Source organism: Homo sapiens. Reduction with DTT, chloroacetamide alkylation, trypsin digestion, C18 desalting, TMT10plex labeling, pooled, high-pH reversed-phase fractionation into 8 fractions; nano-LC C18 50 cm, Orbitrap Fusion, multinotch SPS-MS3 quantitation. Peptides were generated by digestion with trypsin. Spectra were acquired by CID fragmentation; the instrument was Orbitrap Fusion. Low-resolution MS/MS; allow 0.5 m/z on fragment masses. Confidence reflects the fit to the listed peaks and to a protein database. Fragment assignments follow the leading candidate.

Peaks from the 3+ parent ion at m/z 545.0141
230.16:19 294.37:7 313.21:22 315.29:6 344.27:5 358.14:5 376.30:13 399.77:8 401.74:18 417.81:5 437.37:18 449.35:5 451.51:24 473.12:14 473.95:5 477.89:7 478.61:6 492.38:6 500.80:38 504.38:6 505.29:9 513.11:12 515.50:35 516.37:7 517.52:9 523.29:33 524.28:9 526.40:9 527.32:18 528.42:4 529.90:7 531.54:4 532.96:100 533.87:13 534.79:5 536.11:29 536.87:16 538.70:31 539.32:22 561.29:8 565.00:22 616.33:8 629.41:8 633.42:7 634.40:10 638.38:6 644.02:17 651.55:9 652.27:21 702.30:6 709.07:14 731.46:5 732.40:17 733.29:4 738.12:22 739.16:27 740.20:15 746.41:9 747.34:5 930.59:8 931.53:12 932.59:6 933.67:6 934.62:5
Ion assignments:
m/z 294.37: b1++
m/z 376.30: y1
m/z 401.74: b3++
m/z 451.51: b4++
m/z 500.80: b5++
m/z 505.29: y2
m/z 539.32: prec-H2O+++
m/z 565.00: b6++
m/z 616.33: y3-NH3
m/z 629.41: b7++
m/z 633.42: y3
m/z 732.40: y4
m/z 733.29: y4 iso1
Peptide call: (tmt)-K(tmt)QSVVQEK(tmt) - 99%
Modifications: a TMT 6/10/11-plex tag on the N-terminus, a TMT 6/10/11-plex tag on K1 and a TMT 6/10/11-plex tag on K8 | Elemental formula: C64[13C]12H132N15[15N]3O20 | Theoretical neutral mass: 1632.0179 Da | Explained intensity: 22% | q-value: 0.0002 | From protein: Transcription termination factor 2 (TTF2, Q9UNY4) | Species: Homo sapiens